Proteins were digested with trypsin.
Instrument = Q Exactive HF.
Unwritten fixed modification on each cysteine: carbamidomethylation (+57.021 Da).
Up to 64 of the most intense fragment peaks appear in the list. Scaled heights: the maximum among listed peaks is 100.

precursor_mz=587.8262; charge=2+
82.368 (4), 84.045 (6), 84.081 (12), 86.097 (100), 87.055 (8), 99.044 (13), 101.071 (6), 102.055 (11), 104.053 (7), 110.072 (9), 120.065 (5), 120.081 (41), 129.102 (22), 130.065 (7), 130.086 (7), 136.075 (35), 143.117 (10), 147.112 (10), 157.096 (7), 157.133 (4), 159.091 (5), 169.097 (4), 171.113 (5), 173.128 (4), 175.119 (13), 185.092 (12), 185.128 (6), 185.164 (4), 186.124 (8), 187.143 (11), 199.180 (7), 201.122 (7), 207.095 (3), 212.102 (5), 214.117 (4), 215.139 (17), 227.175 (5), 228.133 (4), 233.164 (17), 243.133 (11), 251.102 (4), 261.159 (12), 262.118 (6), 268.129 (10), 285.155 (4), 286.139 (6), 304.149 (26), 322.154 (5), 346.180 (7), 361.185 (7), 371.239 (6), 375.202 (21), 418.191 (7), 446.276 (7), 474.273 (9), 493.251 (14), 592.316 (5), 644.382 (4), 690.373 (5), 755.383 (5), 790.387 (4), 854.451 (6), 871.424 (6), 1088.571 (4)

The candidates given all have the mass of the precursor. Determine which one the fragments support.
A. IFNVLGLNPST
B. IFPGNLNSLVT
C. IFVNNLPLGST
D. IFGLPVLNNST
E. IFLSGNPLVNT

A fits best. Count the b and y ions that match: 8 for A, 2 for B, 4 for C, 3 for D and 2 for E.

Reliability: 0.99
Fragment ions: 120.065 -> y1+ | 207.095 -> y2+ | 304.149 -> y3+ | 418.191 -> y4+ | 261.159 -> b2+ | 375.202 -> b3+ | 474.273 -> b4+ | 644.382 -> b6+ | 102.055 -> y1-H2O+ | 286.139 -> y3-H2O+ | 233.164 -> a2+ | 446.276 -> a4+ | 285.155 -> int. GLN | 361.185 -> int. FNV | 86.097 -> L/I immonium | 87.055 -> N immonium | 120.081 -> F immonium